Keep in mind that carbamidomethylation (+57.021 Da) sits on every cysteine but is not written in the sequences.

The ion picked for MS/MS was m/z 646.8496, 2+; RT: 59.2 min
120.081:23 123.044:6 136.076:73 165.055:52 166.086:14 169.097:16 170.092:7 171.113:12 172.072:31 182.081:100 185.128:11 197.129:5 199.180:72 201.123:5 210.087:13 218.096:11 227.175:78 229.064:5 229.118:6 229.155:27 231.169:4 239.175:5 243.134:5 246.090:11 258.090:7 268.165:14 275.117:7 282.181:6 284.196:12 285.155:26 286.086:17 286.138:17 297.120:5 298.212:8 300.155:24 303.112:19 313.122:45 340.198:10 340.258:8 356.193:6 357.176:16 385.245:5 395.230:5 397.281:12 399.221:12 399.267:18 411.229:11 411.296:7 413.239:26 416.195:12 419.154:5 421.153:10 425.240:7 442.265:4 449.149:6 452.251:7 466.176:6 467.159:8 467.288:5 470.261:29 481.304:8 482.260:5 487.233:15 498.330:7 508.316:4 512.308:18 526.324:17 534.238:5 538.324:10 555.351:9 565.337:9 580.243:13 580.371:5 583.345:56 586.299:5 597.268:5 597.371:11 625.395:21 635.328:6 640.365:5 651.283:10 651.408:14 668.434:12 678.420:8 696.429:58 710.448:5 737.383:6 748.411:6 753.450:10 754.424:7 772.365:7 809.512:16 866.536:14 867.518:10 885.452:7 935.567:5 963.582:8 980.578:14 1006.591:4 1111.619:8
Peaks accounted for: 182.081 y1, 227.175 b2, 136.076 immonium Y, 199.180 a2, 696.429 b7, 313.122 y2, 413.239 int LLGE, 285.155 int LGN, 300.155 int LGE, 625.395 b6, 303.112 int GNM, 526.324 b5, 286.138 int GEV, 809.512 b8, 357.176 int GEVA, 980.578 b10, 866.536 b9, 580.243 y5-17, 397.281 b4, 416.195 int LGNM, 399.221 int LGEV, 284.196 int LLG, 668.434 a7, 651.283 y6-17, 1111.619 b11, 678.420 b7-18, 340.258 b3, 467.159 y4-17, 498.330 a5, 356.193 int ALGN, 466.176 y4-18, 597.268 y5, 508.316 b5-18
Candidate: ILLGEVALGNMY [99%]
Modified residues: none | Elemental formula: C59H97N13O17S | Calculated mass: 1291.6846 Da | Mass error: +0.0 ppm | Cleavages seen: 10 of 11 | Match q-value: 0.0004 | Protein's organism: Homo sapiens

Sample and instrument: organism=Homo sapiens. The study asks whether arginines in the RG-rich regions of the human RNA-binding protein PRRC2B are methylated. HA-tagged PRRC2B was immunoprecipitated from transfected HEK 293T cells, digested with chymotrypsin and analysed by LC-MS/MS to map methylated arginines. Experimental condition: strain: HEK 293T; extract: chymotrypsin digest. The peptides come from proteins digested with chymotrypsin. Spectra from Q Exactive, fragmentation method HCD.